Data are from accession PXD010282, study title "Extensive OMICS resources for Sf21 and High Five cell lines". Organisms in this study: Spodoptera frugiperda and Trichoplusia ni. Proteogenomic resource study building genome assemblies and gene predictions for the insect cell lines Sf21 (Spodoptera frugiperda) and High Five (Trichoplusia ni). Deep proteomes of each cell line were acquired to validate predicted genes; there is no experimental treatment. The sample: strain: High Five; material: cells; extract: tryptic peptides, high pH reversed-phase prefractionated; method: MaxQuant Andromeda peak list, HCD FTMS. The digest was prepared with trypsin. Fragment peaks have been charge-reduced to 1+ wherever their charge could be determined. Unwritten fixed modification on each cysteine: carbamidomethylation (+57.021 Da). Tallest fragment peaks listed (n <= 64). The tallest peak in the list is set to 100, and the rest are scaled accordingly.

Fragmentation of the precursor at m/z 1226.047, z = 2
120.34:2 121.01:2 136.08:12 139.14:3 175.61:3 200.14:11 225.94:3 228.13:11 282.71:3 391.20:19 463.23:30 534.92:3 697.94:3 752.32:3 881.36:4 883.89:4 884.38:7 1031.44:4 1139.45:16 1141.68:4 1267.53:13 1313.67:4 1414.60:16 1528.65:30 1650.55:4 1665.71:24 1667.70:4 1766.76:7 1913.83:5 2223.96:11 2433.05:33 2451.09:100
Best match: NLYFFTHNFKEEESSDSNSR
Match probability: 0.99
Formula: C107H151N29O38
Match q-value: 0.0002
Order not shown by the fragments: N1-L2, S14-D16, S17-R20
Peak assignments: imm(Y) 136.08, a2 200.14, b2 228.13, b3 391.20, y4 463.23, y7 752.32, y8 881.36, y15++ 883.89, y10 1139.45, y11 1267.53, y12 1414.60, y13 1528.65, y14 1665.71, y15 1766.76, y16 1913.83, y18 2223.96, prec 2451.09